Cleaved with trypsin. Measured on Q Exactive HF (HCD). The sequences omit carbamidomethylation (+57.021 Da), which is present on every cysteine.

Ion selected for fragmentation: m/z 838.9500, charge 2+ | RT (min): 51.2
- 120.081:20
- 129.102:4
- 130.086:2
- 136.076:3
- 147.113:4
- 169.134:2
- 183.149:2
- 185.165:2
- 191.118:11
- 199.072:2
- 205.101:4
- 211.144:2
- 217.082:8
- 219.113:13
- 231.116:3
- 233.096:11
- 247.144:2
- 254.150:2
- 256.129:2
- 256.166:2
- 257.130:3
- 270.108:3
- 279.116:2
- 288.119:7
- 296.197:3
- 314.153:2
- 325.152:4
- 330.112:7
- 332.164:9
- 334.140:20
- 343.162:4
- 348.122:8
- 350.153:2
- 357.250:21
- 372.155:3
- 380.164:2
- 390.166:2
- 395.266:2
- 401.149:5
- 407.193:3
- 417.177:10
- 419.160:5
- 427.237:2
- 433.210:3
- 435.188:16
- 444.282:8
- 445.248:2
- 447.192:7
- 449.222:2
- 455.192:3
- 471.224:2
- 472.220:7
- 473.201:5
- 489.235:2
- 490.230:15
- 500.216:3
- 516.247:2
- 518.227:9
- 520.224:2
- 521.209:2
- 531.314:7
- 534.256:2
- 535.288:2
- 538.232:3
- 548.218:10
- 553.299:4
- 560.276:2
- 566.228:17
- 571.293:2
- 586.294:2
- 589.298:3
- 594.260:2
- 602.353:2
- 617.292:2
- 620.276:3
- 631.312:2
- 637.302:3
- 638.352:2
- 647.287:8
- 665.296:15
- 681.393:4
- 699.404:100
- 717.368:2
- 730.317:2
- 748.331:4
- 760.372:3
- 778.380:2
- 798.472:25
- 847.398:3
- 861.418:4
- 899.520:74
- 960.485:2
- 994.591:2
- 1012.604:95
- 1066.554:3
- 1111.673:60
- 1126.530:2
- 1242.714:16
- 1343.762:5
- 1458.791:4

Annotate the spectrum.
y(1) (147.11) | y(3) (357.25) | y(4) (444.28) | y(5) (531.31) | y(6) (602.35) | y(7) (699.40) | y(8) (798.47) | y(9) (899.52) | y(10) (1012.60) | y(11) (1111.67) | y(12) (1242.71) | y(13) (1343.76) | y(14) (1458.79) | b(2) (219.11) | b(3) (334.14) | b(4) (435.19) | b(5) (566.23) | b(6) (665.30) | b(7) (778.38) | y(1)-H2O (129.10) | y(1)-NH3 (130.09) | y(7)-H2O (681.39) | y(10)-H2O (994.59) | b(4)-H2O (417.18) | b(5)-H2O (548.22) | b(6)-H2O (647.29) | b(7)-H2O (760.37) | b(8)-H2O (861.42) | b(9)-H2O (960.49) | a(2) (191.12) | a(4) (407.19) | a(5) (538.23) | a(6) (637.30) | internal PI-CO (183.15) | internal DT-H2O (199.07) | internal TM-CO (205.10) | internal PI (211.14) | internal DT (217.08) | internal MV (231.12) | internal TM (233.10) | internal PAS (256.13) | internal ADT-H2O (270.11) | internal ADT (288.12) | internal TMV-H2O (314.15) | internal DTM-H2O (330.11) | internal TMV (332.16) | internal PASS (343.16) | internal DTM (348.12) | internal ADTM (419.16) | internal TMVI (445.25) | internal DTMV (447.19) | internal PASSPI (553.30) | imm F (120.08)

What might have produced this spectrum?
FADTMVITVPASSPIK, 99%

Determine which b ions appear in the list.
b2, b3, b4, b5, b6 and b7.

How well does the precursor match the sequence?
The computed m/z is 838.9500; the error is therefore 0.0 ppm.

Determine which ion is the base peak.
Identity of m/z 699.404: y(7) - the last 7 residues (PASSPIK), charge 1+.